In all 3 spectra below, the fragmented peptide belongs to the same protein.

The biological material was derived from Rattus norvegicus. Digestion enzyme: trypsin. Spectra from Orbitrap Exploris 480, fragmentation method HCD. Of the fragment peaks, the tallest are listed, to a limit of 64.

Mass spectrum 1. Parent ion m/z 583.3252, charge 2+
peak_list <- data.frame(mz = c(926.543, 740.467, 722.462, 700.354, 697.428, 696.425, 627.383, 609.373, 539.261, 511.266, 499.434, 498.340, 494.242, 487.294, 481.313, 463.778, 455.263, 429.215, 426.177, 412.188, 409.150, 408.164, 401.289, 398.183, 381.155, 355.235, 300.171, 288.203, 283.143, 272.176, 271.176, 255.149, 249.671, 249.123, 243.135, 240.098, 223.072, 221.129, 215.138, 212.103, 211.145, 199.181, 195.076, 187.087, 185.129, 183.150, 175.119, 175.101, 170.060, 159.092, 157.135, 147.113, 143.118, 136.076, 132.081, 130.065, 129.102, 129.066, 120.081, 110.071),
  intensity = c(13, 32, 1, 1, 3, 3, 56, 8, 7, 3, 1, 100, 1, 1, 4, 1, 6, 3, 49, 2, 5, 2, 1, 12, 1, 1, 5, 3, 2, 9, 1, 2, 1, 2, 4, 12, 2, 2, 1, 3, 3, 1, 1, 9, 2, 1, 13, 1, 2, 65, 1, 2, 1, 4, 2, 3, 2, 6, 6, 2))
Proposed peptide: [Gln->pyro-Glu]-QQWLEPLLR
Estimated confidence: 0.99
Fragment annotation:
y4	498.340
immonium W	159.092
y5	627.383
b3	426.177
y6	740.467
y7	926.543
y1	175.119
b2	240.098
a3	398.183
internal WL-CO	272.176
y5-H2O	609.373
b4	539.261
y7-NH3²⁺	455.263
internal WL	300.171
b3-NH3	409.150
internal LE	243.135
y4-NH3	481.313
a4	511.266
a2	212.103
internal PL	211.145
y2	288.203
internal WLE	429.215
b2-NH3	223.072
b3-H2O	408.164
internal PL-CO	183.150
y3	401.289
y2-NH3	271.176
y7²⁺	463.778
internal LE-CO	215.138
y4²⁺	249.671
y6-H2O	722.462

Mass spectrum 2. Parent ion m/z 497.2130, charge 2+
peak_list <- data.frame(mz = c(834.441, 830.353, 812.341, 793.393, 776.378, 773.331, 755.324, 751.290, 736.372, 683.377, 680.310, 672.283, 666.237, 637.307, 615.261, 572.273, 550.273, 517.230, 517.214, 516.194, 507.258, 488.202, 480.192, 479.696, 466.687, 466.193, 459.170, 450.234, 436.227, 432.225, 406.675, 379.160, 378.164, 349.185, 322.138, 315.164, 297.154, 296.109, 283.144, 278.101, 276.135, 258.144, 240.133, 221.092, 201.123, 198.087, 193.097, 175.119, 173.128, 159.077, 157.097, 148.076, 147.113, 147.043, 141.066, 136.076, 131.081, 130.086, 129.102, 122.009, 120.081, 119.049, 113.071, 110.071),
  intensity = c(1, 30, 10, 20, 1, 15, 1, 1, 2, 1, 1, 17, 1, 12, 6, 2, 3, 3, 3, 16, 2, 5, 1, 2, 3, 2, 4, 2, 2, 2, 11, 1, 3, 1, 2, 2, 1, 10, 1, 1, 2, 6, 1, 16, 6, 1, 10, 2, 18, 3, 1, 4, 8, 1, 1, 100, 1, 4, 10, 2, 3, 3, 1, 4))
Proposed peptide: YGTGVGYC[Methylthio]K
Estimated confidence: 0.99
Fragment annotation:
immonium Y	136.076
y8	830.353
y6	672.283
y4	516.194
b2	221.092
y7	773.331
y8-H2O²⁺	406.675
y1-H2O	129.102
y2	296.109
y8-H2O	812.341
a2	193.097
y1	147.113
y5	615.261
internal TGV	258.144
p-H2O²⁺	488.202
y1-NH3	130.086
y3	459.170
internal GT	159.077
y7-H2O²⁺	378.164
b3	322.138
internal GTGV	315.164
internal GT-CO	131.081
y7-H2O	755.324
y2-H2O	278.101
internal GV	157.097
internal GT-H2O	141.066
internal TGV-H2O	240.133
b4	379.160

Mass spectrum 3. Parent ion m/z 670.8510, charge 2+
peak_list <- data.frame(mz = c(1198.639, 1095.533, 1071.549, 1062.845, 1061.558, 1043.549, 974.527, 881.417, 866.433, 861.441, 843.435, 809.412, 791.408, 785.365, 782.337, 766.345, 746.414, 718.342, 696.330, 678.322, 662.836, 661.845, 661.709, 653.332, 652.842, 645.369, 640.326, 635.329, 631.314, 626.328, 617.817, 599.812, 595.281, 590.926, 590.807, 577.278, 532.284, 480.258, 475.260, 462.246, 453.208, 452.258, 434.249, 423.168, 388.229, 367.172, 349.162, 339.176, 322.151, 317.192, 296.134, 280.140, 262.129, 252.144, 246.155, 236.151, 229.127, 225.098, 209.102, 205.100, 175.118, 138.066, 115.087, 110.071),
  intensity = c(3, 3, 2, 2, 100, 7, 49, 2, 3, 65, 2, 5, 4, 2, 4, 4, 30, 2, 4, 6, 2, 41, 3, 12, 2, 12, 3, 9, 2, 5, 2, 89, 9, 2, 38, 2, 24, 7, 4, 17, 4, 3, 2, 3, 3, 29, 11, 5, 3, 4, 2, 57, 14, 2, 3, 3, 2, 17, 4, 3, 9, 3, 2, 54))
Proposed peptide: AAHSIDTLGSAAAR
Estimated confidence: 0.99
Fragment annotation:
y11	1061.558
y12²⁺	599.812
y9	861.441
b3	280.140
immonium H	110.071
y10	974.527
p-H2O²⁺	661.845
y12-H2O²⁺	590.807
y8	746.414
b4	367.172
y6	532.284
b5-H2O	462.246
internal HS	225.098
b3-H2O	262.129
y7	645.369
b4-H2O	349.162
y13²⁺	635.329
b6	595.281
y1	175.118
b5	480.258
y11-H2O	1043.549
b7-H2O	678.322
b8	809.412
a4	339.176
y13-H2O²⁺	626.328
b7	696.330
b8-H2O	791.408
internal AH	209.102
y5	475.260
y3	317.192
internal HSID	453.208
y2	246.155
a5	452.258
b12	1095.533
b9	866.433
y4	388.229
internal AHS	296.134
y9-H2O	843.435
y2-NH3	229.127
a3	252.144
b6-H2O	577.278
a2	115.087

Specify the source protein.
Acyl-CoA dehydrogenase family member 11 (Acad11, B3DMA2).

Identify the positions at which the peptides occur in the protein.
YGTGVGYCK (167-175), QQWLEPLLR (488-496), AAHSIDTLGSAAAR (690-703).

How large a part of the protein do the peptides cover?
Coverage 4% (32/779 residues).